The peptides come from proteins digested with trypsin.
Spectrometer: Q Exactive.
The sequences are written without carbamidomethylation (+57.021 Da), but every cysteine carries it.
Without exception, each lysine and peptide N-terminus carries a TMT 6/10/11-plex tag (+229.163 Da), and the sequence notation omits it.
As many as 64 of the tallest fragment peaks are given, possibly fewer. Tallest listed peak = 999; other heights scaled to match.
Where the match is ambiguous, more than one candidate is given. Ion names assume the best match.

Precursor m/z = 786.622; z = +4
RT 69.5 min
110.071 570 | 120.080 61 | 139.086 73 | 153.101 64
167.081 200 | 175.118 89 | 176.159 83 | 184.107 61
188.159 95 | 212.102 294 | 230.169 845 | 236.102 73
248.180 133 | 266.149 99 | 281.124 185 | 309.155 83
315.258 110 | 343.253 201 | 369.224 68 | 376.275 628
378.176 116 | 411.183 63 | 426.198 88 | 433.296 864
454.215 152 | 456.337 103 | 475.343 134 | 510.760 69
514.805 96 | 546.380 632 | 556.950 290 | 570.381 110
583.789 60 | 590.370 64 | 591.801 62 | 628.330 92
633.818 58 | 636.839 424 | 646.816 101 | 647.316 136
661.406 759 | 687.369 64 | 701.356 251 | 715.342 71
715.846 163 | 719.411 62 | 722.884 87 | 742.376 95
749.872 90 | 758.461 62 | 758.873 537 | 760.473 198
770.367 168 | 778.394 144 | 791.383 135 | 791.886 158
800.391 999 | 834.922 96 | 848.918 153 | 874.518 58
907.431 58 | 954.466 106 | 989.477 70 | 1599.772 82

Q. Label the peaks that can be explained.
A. y1 376.275; y2 433.296; y3 546.380; y4 661.406; y5 760.473; y6 874.518; b1 343.253; b2 456.337; b3 570.381; b5 758.461; b7^2 514.805; b9^2 636.839; b10^2 701.356; b11^2 758.873; y11-NH3^2 715.342; b9-NH3^2 628.330; b11-H2O^2 749.872; b12-H3PO4 1599.772; b12-H3PO4^2 800.391; b13-H3PO4^2 848.918; b15-H3PO4^2 954.466; a1 315.258; internal-PN-CO 184.107; internal-PN 212.102; internal-PPN 309.155; internal-PNVD 426.198; intact tag 230.169

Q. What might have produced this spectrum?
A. LLNSTNREDEDT[+79.9663]PPNS[+79.9663]PNVDLGK 99%

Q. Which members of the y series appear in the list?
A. y1, y2, y3, y4, y5 and y6.

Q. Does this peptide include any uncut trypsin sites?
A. missed=1; after R7.

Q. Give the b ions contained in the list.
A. b1, b2, b3, b5, b7, b9, b10 and b11.